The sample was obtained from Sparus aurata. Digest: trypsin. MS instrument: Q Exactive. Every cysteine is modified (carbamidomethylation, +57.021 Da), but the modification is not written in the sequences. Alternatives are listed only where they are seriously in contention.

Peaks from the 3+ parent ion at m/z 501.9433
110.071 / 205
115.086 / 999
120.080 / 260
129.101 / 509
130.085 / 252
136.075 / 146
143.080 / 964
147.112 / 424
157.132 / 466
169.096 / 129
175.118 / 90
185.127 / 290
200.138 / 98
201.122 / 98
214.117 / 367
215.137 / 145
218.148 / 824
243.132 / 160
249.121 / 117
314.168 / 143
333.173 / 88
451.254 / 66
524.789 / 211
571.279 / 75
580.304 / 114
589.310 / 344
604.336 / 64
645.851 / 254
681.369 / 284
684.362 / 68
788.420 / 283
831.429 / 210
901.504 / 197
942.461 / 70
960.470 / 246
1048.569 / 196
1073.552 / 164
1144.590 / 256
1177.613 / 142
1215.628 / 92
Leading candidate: AAALEFLGRLEDAK
Confidence in the match: 99%
Other contenders: none
Modified residues: none; Chemical formula: C67H110N18O21; Theoretical neutral mass: 1502.8093 Da; Precursor mass error: -0.8 ppm; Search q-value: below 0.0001; Protein: Stress-induced-phosphoprotein 1 (STIP1, A0A671U2K8); Species: Sparus aurata; Order taken from the database: G8-E11
Peak assignments:
147.112  y1
218.148  y2
333.173  y3
788.420  y7
901.504  y8
451.254  y8^2+
1048.569  y9
524.789  y9^2+
1177.613  y10
589.310  y10^2+
645.851  y11^2+
681.369  y12^2+
143.080  b2
214.117  b3
129.101  y1-H2O
130.085  y1-NH3
200.138  y2-H2O
201.122  y2-NH3
580.304  y10-H2O^2+
115.086  a2
157.132  int(AL-CO)
185.127  int(AL)
215.137  int(LE-CO)
243.132  int(LE)
314.168  int(ALE)
120.080  F immonium